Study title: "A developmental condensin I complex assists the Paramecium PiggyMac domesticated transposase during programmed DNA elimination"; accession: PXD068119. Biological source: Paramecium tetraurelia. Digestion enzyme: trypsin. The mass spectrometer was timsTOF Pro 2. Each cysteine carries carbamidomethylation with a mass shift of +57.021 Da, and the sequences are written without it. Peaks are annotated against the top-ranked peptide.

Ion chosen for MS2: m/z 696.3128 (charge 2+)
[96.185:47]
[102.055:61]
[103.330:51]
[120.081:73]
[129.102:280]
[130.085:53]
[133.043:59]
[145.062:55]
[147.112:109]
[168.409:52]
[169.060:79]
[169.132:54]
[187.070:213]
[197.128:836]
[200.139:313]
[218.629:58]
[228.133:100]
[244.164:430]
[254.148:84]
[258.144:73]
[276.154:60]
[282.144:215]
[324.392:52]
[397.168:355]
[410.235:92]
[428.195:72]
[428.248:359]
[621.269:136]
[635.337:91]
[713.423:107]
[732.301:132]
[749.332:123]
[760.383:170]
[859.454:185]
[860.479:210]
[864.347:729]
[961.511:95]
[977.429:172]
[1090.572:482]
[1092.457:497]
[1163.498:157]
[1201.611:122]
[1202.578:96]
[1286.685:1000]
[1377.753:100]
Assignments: [(102.055, "a1"), (129.102, "y1-H2O"), (130.085, "y1-NH3"), (147.112, "y1"), (169.060, "b2-H2O"), (187.070, "b2"), (258.144, "y2-H2O"), (276.154, "y2"), (282.144, "b3-H2O"), (397.168, "b4-H2O"), (621.269, "y5"), (732.301, "y6-NH3"), (749.332, "y6"), (864.347, "y7"), (977.429, "y8"), (1092.457, "y9")]
Ranked matches:
#1 EGLDLDQTEDEK: 99%
Modifications: none | Molecular formula: C56H90N14O27 | Calculated mass: 1390.6100 Da | Error: +0.8 ppm | Intensity explained: 37% | Measured neutral mass: 1390.611 Da | Residues the ladder does not order: E1-G2, T8-D10